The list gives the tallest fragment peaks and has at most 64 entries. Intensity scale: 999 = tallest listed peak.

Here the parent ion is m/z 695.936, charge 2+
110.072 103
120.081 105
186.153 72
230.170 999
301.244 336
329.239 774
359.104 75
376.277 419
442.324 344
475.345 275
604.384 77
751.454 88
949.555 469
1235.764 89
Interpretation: (+229.16)-VLPTFEVK(+229.16) 99%
Calculated mass: 1389.8637 Da; Explained intensity: 92%; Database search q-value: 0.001; Observed mass: 1389.857 Da
Explained peaks: 120.081 is imm(F) | 230.170 is intact tag | 301.244 is a1 | 329.239 is b1 | 376.277 is y1 | 442.324 is b2 | 475.345 is y2 | 604.384 is y3 | 751.454 is y4 | 949.555 is y6

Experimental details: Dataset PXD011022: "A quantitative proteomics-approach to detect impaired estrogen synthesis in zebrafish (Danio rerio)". The sample was sourced from Danio rerio. Conditions of this sample: material: liver; time: 21 days exposure. Cleaved with trypsin. The mass spectrometer was Q Exactive.